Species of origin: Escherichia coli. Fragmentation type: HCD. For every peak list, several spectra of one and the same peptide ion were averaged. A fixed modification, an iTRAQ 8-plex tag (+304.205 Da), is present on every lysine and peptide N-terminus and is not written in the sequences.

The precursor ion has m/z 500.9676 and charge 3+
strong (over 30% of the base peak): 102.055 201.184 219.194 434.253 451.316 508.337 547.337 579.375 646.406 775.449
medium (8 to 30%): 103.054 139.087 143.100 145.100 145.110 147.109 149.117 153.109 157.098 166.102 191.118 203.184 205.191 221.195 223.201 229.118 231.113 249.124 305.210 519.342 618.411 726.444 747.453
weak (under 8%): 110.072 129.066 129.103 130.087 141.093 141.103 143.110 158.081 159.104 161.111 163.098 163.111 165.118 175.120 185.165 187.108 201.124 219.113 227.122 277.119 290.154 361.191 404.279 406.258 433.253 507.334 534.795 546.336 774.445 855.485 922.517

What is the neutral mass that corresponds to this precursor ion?
Subtract 1.00728 from the m/z and multiply the result by 3: 1499.881 Da.

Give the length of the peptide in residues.
8 residues long.

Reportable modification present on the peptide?
No, none to report.

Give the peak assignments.
- y1, 451.316
- y2, 508.337
- y3, 579.375
- y4, 726.444
- y5, 855.485
- b1, 434.253
- b2, 547.337
- b3, 646.406
- b4, 775.449
- b5, 922.517
- a1, 406.258
- a2, 519.342
- a3, 618.411
- a4, 747.453
- internal AG, 129.066
- internal FA-CO, 191.118
- internal VE-CO, 201.124
- internal FA, 219.113
- internal VE, 229.118
- internal EF-CO, 249.124
- internal EF, 277.119
- Imm-E, 102.055
- tag ion, 305.210

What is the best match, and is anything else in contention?
ELVEFAGK
Probability: 99%

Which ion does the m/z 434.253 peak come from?
The peak at m/z 434.253 is b1: the first residue (E), charge 1+.

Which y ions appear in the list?
y1, y2, y3, y4 and y5.

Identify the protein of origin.
Pyruvate dehydrogenase [ubiquinone] (poxB, P07003), residues 218 to 225.

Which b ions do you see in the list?
b1, b2, b3, b4 and b5.